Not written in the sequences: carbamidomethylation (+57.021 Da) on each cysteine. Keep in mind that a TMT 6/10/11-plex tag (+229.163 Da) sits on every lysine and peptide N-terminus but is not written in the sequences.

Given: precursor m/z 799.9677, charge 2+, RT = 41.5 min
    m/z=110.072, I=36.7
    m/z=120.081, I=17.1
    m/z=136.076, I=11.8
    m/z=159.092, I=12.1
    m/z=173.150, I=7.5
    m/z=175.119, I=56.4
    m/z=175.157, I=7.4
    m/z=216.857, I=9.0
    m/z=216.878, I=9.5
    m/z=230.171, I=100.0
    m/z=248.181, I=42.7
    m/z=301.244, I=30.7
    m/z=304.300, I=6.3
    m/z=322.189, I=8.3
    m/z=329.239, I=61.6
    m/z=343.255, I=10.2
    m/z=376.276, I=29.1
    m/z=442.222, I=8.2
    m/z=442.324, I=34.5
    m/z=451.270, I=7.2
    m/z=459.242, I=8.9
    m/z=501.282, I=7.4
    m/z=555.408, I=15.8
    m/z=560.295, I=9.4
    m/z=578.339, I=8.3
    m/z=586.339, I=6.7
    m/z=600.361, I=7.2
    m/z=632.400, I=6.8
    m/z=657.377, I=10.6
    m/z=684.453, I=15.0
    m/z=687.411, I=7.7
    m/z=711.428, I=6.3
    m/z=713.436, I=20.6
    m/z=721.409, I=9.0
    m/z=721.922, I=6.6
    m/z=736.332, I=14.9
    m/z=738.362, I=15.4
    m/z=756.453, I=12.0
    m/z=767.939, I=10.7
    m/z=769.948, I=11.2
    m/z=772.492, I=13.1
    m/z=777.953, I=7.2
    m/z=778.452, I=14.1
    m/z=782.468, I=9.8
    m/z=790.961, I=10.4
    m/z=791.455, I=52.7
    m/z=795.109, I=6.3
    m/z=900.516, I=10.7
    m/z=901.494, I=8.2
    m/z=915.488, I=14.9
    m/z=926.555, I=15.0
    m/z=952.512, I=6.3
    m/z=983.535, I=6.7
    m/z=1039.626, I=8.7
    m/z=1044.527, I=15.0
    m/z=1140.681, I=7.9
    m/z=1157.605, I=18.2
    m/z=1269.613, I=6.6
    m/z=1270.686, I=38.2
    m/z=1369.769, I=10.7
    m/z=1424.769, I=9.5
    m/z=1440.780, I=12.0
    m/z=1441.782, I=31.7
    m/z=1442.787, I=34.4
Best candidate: VLLENQITHFR - 99%
Calculated monoisotopic mass: 1597.9143 Da; Explained intensity: 54%; Backbone bonds with an ion: 9 of 10; Protein match: Calcium-dependent secretion activator 1 (Cadps, Q62717); Protein positions: 786-796; Neutral mass: 1597.921 Da
Assignments: {"230.171": "cleaved tag", "329.239": "b1", "175.119": "y1", "791.455": "prec-NH3++", "1270.686": "y10", "110.072": "imm. H", "442.324": "b2", "301.244": "a1", "1157.605": "y9", "120.081": "imm. F", "555.408": "b3", "1044.527": "y8", "684.453": "b4", "926.555": "b6", "915.488": "y7", "790.961": "prec-H2O++", "560.295": "y4", "459.242": "y3", "1039.626": "b7", "322.189": "y2", "442.222": "y3-NH3", "1140.681": "b8"}

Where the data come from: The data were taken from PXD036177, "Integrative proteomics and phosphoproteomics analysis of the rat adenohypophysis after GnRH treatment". Origin (species): Rattus norvegicus. The sample: material: adenohypophysis; multiplexed conditions: negative control and GnRH (gonadorelin) treated. The sample was digested using trypsin. How were the spectra acquired? On Q Exactive HF, using HCD.